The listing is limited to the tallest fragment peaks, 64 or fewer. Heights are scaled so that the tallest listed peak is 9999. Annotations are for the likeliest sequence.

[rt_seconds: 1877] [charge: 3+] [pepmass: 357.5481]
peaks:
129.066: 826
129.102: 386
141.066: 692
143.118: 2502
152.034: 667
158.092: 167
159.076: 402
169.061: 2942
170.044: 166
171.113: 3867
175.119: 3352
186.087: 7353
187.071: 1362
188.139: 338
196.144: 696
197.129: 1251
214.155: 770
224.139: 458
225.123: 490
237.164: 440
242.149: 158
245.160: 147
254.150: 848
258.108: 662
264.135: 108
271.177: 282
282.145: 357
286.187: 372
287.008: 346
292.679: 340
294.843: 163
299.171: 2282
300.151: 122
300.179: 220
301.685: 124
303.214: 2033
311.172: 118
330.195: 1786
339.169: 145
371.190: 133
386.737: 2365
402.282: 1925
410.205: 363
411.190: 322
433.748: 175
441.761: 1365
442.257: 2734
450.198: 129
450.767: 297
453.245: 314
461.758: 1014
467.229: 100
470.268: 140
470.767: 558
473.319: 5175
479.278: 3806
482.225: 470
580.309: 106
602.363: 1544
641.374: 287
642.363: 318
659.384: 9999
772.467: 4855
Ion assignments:
y1 175.119
y2 303.214
y3 402.282
y4 473.319
y4²⁺ 237.164
y5 602.363
y5²⁺ 301.685
y6 659.384
y6²⁺ 330.195
y7 772.467
y7²⁺ 386.737
y8²⁺ 450.767
y9²⁺ 479.278
b2 171.113
b3 299.171
y1-NH3 158.092
y2-NH3 286.187
y5-H2O²⁺ 292.679
y6-H2O 641.374
y6-NH3 642.363
y8-H2O²⁺ 441.761
y8-NH3²⁺ 442.257
y9-H2O²⁺ 470.268
y9-NH3²⁺ 470.767
b3-NH3 282.145
b6-H2O 580.309
a2 143.118
a3 271.177
int. GE-CO 159.076
int. GE-H2O 169.061
int. GQ 186.087
int. GE 187.071
int. QL-CO 214.155
int. QL 242.149
int. GEA 258.108
int. LGEA 371.190
Leading candidate: LGQLGEAVKR
How sure: 0.99
Not ruled out: -
Chemical formula: C46H83N15O14
Monoisotopic mass: 1069.6244 Da
Error: -1.8 ppm
Share of listed intensity explained: 86%
Bonds covered: 9 of 9
Species: Homo sapiens
Residues the ladder does not order: none

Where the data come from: organism=Homo sapiens. Tandem mass spectra were obtained by HCD.